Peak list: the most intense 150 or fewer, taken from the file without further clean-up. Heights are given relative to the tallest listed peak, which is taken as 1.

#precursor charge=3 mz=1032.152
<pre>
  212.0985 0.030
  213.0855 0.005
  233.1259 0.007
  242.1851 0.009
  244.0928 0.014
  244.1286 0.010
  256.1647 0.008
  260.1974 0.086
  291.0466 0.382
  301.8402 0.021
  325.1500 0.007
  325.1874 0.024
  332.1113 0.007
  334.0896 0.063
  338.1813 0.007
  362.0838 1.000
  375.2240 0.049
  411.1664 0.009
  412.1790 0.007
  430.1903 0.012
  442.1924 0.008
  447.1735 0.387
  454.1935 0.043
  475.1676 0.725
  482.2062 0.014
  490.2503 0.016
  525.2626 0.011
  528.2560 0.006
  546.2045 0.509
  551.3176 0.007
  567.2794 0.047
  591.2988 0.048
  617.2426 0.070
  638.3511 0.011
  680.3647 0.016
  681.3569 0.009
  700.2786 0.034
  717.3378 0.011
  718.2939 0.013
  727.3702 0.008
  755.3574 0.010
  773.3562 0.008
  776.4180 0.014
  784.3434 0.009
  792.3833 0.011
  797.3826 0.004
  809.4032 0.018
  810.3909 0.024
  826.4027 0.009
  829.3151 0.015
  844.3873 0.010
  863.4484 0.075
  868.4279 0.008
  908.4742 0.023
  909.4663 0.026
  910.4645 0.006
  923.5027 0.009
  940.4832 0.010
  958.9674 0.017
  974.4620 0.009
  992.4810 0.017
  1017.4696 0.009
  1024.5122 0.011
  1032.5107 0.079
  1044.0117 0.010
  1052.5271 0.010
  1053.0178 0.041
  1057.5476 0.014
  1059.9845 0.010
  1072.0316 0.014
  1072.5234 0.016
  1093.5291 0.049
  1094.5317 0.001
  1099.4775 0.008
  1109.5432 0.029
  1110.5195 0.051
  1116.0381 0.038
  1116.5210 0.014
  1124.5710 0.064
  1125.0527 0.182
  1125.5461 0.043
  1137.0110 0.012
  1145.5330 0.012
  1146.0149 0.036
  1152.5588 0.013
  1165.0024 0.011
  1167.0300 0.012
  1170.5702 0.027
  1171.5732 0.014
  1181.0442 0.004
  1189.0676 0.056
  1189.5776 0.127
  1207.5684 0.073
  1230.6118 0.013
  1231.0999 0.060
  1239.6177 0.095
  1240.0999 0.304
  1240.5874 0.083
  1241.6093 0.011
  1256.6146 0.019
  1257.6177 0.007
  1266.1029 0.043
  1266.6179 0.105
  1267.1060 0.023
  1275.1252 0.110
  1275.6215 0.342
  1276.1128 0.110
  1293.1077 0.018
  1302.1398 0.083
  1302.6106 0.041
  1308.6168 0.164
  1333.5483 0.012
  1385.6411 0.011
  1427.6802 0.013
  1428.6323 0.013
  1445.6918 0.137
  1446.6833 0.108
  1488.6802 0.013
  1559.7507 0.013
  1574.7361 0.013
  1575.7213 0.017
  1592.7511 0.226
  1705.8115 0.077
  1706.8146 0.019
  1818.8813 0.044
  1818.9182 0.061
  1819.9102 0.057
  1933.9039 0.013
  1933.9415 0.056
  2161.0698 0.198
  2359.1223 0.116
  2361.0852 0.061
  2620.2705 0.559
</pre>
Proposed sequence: C(pyrocam)M(ox)ALAATESGGIDLLFHTNTESGKTDDLK
ID confidence: 0.90
Modified residues: cyclised carbamidomethylation on C1 and oxidation on M2; Matched intensity: 74%; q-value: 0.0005; Source protein: General stress protein FMN-binding split barrel domain-containing protein (SMACR_00802, A0A8S8ZZU6); Organism: Sordaria macrospora
Assignments: 260.1974 is y2+, 375.2240 is y3+, 490.2503 is y4+, 591.2988 is y5+, 776.4180 is y7+, 863.4484 is y8+, 992.4810 is y9+, 1093.5291 is y10+, 1207.5684 is y11+, 1308.6168 is y12+, 1445.6918 is y13+, 1592.7511 is y14+, 1705.8115 is y15+, 1818.9182 is y16+, 1933.9415 is y17+, 1052.5271 is y19++, 2161.0698 is y20+, 1124.5710 is y21++, 1189.0676 is y22++, 1239.6177 is y23++, 1275.1252 is y24++, 2620.2705 is y25+, 291.0466 is b2+, 362.0838 is b3+, 475.1676 is b4+, 546.2045 is b5+, 617.2426 is b6+, 718.2939 is b7+, 1116.5210 is b21++, 242.1851 is y2-H2O+, 974.4620 is y9-H2O+, 1189.5776 is y11-H2O+, 1427.6802 is y13-H2O+, 1428.6323 is y13-NH3+, 1574.7361 is y14-H2O+, 1575.7213 is y14-NH3+, 958.9674 is y17-NH3++, 1044.0117 is y19-NH3++, 1072.0316 is y20-H2O++, 1116.0381 is y21-NH3++, 2359.1223 is y22-H2O+, 1230.6118 is y23-H2O++, 1231.0999 is y23-NH3++, 1266.1029 is y24-H2O++, 1266.6179 is y24-NH3++, 1302.1398 is y25-NH3++, 411.1664 is b4-CH4SO+, 482.2062 is b5-CH4SO+, 700.2786 is b7-H2O+, 829.3151 is b8-H2O+, 334.0896 is a3+, 447.1735 is a4+, 244.1286 is int AAT, 256.1647 is int ALA, 332.1113 is int TDD, 1094.5317 is y10+ iso1, 1446.6833 is y13+ iso1, 1706.8146 is y15+ iso1, 1819.9102 is y16+ iso1

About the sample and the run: Taxonomy: Sordaria macrospora. Digestion of the proteins employed trypsin.